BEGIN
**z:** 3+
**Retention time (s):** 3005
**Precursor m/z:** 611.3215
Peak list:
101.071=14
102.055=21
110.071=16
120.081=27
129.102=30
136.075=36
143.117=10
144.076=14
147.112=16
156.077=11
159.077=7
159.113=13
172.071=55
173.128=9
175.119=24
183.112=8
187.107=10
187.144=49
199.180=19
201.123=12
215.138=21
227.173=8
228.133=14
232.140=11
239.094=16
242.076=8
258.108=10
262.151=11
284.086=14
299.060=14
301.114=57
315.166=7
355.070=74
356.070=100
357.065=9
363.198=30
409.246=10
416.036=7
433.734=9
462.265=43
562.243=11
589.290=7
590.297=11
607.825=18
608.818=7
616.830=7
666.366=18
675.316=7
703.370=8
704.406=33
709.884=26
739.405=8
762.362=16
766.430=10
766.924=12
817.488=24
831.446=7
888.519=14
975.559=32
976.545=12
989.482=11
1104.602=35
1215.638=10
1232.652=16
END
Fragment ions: 301.114 (b3) | 172.071 (b2) | 462.265 (y4) | 1104.602 (y9) | 704.406 (y5) | 975.559 (y8) | 363.198 (y3) | 709.884 (y12^2) | 175.119 (y1) | 817.488 (y6) | 102.055 (immonium E) | 666.366 (y11^2) | 607.825 (y10-18^2) | 1232.652 (y10) | 228.133 (internal VQ) | 144.076 (a2) | 101.071 (immonium Q) | 888.519 (y7) | 284.086 (b3-17) | 159.113 (internal SV-28) | 201.123 (internal IS) | 262.151 (y2) | 409.246 (y6^2) | 187.107 (internal SV) | 766.430 (y13^2) | 258.108 (internal QE) | 1215.638 (y10-17) | 173.128 (internal IS-28) | 183.112 (internal IS-18) | 315.166 (internal SVQ) | 159.077 (internal SA) | 616.830 (y10^2)
Matches: {"NGEISVQESALK[+114.0429]VTSR": "high, 99%"}
Calculated monoisotopic mass: 1830.9436 Da
Bonds covered: 14 of 15

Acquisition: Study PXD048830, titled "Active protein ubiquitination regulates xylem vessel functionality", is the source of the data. The sample was obtained from Arabidopsis thaliana. Sample details: material: seedling; treatment: dexamethasone (DEX); dose: 10 uM; time: 6 h; medium: Murashige and Skoog medium; extract: ubiquitin remnant (K-ε-GG) peptide immunoprecipitation. Enzyme used for proteolysis: trypsin. The mass spectrometer used was Q Exactive Plus, with HCD as the fragmentation method.